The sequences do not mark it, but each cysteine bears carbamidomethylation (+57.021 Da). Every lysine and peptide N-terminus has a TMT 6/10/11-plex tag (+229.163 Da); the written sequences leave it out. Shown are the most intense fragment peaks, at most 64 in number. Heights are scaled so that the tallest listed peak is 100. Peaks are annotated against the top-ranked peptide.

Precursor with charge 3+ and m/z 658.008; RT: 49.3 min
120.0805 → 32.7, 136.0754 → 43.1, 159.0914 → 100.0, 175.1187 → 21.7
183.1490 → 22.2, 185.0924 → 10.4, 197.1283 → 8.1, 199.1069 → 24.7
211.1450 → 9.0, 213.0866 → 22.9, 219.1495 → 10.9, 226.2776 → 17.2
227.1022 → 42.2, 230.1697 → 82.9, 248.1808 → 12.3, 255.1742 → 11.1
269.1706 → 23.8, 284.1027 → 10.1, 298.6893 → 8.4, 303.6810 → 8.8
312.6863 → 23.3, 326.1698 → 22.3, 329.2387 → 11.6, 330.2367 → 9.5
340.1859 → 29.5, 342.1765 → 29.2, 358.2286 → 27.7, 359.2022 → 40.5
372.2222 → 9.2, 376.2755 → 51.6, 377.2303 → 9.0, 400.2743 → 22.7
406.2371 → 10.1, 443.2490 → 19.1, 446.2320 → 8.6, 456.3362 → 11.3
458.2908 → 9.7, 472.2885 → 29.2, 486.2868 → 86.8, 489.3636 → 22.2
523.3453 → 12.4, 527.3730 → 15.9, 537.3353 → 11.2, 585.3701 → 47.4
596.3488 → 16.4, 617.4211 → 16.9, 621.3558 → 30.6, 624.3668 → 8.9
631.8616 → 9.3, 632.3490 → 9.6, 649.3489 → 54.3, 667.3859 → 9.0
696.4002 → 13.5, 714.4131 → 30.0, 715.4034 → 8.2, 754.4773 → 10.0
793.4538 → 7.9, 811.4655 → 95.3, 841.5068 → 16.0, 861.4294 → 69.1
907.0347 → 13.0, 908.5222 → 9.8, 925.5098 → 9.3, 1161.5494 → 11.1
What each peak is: y(1) (175.1187) | y(3) (359.2022) | y(4) (472.2885) | y(5) (585.3701) | y(6) (714.4131) | y(7) (811.4655) | y(7)^2 (406.2371) | y(8) (925.5098) | b(1) (358.2286) | b(2) (486.2868) | b(3) (649.3489) | b(5) (861.4294) | b(7) (1161.5494) | y(3)-17 (342.1765) | y(6)-18 (696.4002) | y(7)-18 (793.4538) | a(1) (330.2367) | a(2) (458.2908) | a(3) (621.3558) | int. LP-28 (183.1490) | int. PS (185.0924) | int. PE-28 (199.1069) | int. LP (211.1450) | int. PD (213.0866) | int. PE (227.1022) | int. PEI (340.1859) | immonium Y (136.0754) | immonium W (159.0914) | whole tag (230.1697)
Sequences that fit:
#1 QQYPDWNPEILPSR: 0.99
Modifications: only the fixed ones
Elemental formula: C87[13C]4H135N22[15N]O26
Explained intensity: 66%
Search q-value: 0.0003
Source protein: Zinc finger protein 638 (ZNF638, Q14966)
Location: 459-472
Taxon: Homo sapiens
Precursor neutral mass: 1971.002 Da

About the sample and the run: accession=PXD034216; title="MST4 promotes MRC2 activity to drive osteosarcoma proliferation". Sample species: Homo sapiens. Digest: trypsin. Acquisition details: instrument Orbitrap Fusion, fragmentation HCD.